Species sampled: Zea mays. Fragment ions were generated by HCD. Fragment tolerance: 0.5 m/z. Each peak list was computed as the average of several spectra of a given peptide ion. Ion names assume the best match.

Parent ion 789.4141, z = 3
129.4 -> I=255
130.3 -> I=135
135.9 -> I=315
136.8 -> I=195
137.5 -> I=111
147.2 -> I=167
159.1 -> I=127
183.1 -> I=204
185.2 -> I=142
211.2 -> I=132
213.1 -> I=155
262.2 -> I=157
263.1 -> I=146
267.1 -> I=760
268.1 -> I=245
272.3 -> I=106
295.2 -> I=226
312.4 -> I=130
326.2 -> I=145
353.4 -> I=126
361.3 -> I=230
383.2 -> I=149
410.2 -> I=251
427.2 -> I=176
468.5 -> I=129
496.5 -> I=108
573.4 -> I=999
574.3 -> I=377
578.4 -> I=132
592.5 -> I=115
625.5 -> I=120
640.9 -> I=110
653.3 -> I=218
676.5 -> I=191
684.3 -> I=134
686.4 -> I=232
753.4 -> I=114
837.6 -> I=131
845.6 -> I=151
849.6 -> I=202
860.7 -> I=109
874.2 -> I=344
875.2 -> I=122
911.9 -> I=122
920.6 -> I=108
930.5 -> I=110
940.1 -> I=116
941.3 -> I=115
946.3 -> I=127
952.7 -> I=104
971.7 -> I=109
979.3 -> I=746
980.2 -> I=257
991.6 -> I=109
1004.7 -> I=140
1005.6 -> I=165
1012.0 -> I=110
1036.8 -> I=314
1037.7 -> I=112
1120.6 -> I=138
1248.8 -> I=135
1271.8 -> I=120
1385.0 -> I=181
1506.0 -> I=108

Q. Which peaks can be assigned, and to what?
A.
y1 +K: 147.2
y2 +D: 262.2
y3 +V: 361.3
y5 +PD: 573.4
y6 +I: 686.4
y7 +Y: 849.6
y9 +GV: 1005.6
y10 +D: 1120.6
y11 +K: 1248.8
y14++ +GTV: 753.4
y16++ +LA: 845.6
y17++ +G: 874.2
y19++ +PL: 979.3
y19+++: 653.3
y20++ +D: 1036.8
b2 +FF: 295.2
b3 +D: 410.2
b18++: 946.3
a2: 267.1
a10: 991.6
y18++ or y8-H2O: 930.5
imm(Y): 135.9
y5 M+1: 574.3

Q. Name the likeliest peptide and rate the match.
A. FFDPLGLAGTVKDGVYIPDVDK (prob. 0.99)

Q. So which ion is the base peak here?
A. Identity of m/z 573.4: y5 - the last 5 residues (PDVDK), charge 1+.